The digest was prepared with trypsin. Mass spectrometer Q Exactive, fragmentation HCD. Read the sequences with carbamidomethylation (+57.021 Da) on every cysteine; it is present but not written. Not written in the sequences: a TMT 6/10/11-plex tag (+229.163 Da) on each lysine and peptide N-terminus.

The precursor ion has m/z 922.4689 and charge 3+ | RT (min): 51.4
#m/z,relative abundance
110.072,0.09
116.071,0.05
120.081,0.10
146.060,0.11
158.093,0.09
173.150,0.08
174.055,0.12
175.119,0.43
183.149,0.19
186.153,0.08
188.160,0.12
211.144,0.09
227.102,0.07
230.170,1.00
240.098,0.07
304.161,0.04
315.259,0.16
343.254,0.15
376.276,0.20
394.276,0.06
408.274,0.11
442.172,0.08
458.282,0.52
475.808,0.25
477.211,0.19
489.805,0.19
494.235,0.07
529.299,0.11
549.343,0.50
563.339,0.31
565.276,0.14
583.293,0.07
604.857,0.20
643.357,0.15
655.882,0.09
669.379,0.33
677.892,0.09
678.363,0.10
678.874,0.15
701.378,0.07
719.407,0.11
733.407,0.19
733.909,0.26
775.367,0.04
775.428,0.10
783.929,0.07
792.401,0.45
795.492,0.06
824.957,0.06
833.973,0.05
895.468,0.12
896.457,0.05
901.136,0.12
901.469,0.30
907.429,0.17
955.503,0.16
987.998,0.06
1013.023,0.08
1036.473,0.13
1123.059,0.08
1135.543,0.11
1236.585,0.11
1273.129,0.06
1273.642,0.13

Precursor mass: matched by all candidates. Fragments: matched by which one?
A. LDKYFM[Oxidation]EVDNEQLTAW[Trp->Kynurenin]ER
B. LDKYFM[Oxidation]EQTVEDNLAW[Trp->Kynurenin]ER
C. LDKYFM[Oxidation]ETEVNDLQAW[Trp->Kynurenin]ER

Best fit: B
Totals of matched b and y ions: 10 for A, 16 for B and 10 for C.

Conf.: very likely
Assignments: 175.12: y1, 304.16: y2, 494.24: y3, 565.28: y4, 678.36: y5, 792.40: y6, 907.43: y7, 1036.47: y8, 1135.54: y9, 1236.59: y10, 343.25: b1, 458.28: b2, 408.27: b3++, 489.81: b4++, 563.34: b5++, 701.38: b7++, 158.09: y1-NH3, 477.21: y3-NH3, 775.37: y6-NH3, 315.26: a1, 901.14: prec-CH4SO+++, 120.08: F immonium, 230.17: whole tag, 901.47: prec-CH4SO+++ isotope